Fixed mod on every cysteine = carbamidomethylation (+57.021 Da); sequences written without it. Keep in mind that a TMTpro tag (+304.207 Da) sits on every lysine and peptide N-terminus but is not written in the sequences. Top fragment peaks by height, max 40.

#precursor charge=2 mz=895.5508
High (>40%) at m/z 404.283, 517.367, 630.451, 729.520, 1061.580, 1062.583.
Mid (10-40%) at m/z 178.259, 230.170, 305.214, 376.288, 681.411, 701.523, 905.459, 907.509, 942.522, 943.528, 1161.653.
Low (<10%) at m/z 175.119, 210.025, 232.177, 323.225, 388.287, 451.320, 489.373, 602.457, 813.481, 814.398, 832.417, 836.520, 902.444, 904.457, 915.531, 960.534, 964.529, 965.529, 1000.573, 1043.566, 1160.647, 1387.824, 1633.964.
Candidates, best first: {"VLLVPGPEKET": "near certain"}
Formula: C70[13C]14H142N14[15N]4O23
Precursor mass error: +1.3 ppm
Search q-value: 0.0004
Precursor neutral mass: 1789.087 Da
Fragment annotation:
681.411,y3
907.509,y5
964.529,y6
1061.580,y7
1160.647,y8
404.283,b1
517.367,b2
630.451,b3
729.520,b4
1043.566,y7-H2O
376.288,a1
489.373,a2
602.457,a3
701.523,a4
813.481,internal-PGPEK
942.522,internal-PGPEKE
305.214,tag ion
965.529,y6 iso1

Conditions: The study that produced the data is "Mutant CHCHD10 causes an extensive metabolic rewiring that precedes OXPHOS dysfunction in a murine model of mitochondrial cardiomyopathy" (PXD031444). Organism: Mus musculus. Conditions of this sample: material: heart. The protein sample was treated with trypsin for digestion. Peptides were fragmented with HCD and the spectra were recorded on Orbitrap Fusion Lumos.